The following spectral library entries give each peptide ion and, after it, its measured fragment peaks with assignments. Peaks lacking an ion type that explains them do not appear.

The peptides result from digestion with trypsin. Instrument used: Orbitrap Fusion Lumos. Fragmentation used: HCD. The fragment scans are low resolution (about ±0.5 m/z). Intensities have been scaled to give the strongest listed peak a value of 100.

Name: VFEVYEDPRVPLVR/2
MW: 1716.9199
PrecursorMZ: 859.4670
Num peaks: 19
175.10 5 y1
219.18 2 a2
247.20 3 b2
376.20 6 b3
418.94 100 y7 2+
475.32 2 b4
484.37 3 y4
583.46 2 y5
672.06 5 y11 2+
819.61 7 y7-NH3
820.61 2 y7-NH3 isotope
836.61 12 y7
837.59 4 y7 isotope
882.45 4 b7
883.46 1 b7 isotope
1226.73 3 y10-NH3
1227.69 1 y10-NH3 isotope
1543.88 3 b13
1544.89 2 b13 isotope
Confidence: 99%

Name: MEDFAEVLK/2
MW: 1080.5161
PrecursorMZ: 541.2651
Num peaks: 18
233.10 52 a2
260.19 13 y2
261.07 31 b2
348.22 4 a3
359.27 14 y3
360.26 3 y3 isotope
376.18 13 b3
488.33 10 y4
559.38 22 y5
560.35 7 y5 isotope
706.50 30 y6
707.49 12 y6 isotope
794.39 5 a7
821.51 100 y7
822.49 45 y7 isotope
932.50 12 y8-H2O
950.54 61 y8
951.50 37 y8 isotope
Confidence: 99%

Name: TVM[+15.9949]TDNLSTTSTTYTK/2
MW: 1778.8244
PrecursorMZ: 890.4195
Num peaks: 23
173.12 14 a2
201.09 20 b2
348.25 14 b3
512.26 17 y4
564.41 24 b5
613.41 15 y5
700.33 22 y6
773.49 20 b7-H2O
801.42 35 y7
860.47 14 b8-H2O
881.60 15 precursor-H2O 2+
902.48 28 y8
903.49 15 y8 isotope
989.51 100 y9
990.48 54 y9 isotope
1102.59 18 y10
1103.72 15 y10 isotope
1216.57 25 y11
1331.69 20 y12
1332.65 18 y12 isotope
1432.67 44 y13
1433.73 21 y13 isotope
1579.77 11 y14
Confidence: 99%

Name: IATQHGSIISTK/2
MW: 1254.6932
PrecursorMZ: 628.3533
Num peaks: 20
185.04 37 b2
248.20 38 y2
335.18 44 y3
396.26 15 b4-H2O
421.80 52 y8 2+
448.32 22 y4
523.34 20 a5
536.51 63 y10 2+
551.31 20 b5
572.00 100 y11 2+
619.51 66 precursor-H2O 2+
695.41 14 b7
705.43 55 y7
706.51 22 y7 isotope
808.40 24 b8
842.50 71 y8
843.51 17 y8 isotope
921.54 26 b9
953.47 14 y9-NH3
1071.69 24 y10
Confidence: 99%

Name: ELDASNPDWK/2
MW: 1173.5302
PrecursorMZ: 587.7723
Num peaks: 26
159.09 14 Imm-W
215.23 81 a2
225.15 33 b2-H2O
243.20 9 b2
316.20 6 y2-NH3
333.25 62 y2
340.21 55 b3-H2O
358.26 7 b3
411.25 15 b4-H2O
448.25 8 y3
498.28 6 b5-H2O
527.35 12 y4-H2O
545.36 100 y4
546.35 25 y4 isotope
642.37 8 y5-NH3
659.37 31 y5
660.32 13 y5 isotope
729.37 5 y6-NH3
746.42 67 y6
747.39 29 y6 isotope
817.49 37 y7
818.43 19 y7 isotope
914.43 7 y8-H2O
915.42 7 y8-NH3
932.49 97 y8
933.44 45 y8 isotope
Confidence: 99%